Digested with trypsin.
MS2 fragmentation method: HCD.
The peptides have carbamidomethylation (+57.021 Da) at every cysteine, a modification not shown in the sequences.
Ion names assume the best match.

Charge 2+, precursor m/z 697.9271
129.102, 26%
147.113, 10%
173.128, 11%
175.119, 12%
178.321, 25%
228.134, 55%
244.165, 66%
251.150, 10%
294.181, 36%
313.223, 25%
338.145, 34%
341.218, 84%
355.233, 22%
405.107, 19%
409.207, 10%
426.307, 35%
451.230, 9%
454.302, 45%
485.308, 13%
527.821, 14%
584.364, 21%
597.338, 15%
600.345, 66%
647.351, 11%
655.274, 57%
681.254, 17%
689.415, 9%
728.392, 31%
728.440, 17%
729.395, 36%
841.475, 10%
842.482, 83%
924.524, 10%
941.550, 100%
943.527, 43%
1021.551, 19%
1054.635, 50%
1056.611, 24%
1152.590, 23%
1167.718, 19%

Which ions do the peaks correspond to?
{"y1": 175.119, "b3": 228.134, "a4": 313.223, "b4": 341.218, "a5": 426.307, "b5": 454.302, "y9^2": 527.821, "y10^2": 584.364, "y5": 600.345, "precursor-NH3^2": 689.415, "y6": 728.440, "y7": 842.482, "y8-NH3": 924.524, "y8": 941.550, "y9": 1054.635, "y10": 1167.718}

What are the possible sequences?
AGVLIVNKPQSLR - 0.99
Likely interfering peptide: AEHLTLPADVQAK (2+, m/z 696.88): y1 147.113, b3 338.145, b4 451.230, y7 728.392, y8 841.475